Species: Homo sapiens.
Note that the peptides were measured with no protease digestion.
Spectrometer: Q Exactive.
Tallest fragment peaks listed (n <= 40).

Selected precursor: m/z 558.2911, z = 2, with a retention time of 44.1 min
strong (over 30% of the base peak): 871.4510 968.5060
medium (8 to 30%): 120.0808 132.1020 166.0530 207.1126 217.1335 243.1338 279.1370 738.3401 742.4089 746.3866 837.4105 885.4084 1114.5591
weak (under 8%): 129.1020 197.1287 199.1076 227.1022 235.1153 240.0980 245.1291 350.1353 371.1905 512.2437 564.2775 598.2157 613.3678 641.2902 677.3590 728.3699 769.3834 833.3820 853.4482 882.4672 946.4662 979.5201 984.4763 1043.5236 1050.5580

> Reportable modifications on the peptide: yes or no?
No, nothing to report.

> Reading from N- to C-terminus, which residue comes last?
Leucine or isoleucine (L/I).

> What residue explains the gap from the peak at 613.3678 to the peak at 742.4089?
Taking the difference yields 129.0411, in agreement with glutamate (E), residue mass 129.0426.

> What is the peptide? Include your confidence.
{"FPEERPEVL": "almost certain"}

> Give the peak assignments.
immonium F = 120.0808, y1 = 132.1020, int(PE-28) = 199.1076, a2 = 217.1335, int(PE) = 227.1022, b2 = 245.1291, int(PEER) = 512.2437, y5 = 613.3678, int(PEERPE) = 738.3401, y6 = 742.4089, y7-18 = 853.4482, y7 = 871.4510, b7 = 885.4084, y8 = 968.5060, b8 = 984.4763

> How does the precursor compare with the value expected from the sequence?
Theoretical m/z = 558.2902, thus error = +1.6 ppm.

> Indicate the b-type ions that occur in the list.
b2, b7 and b8.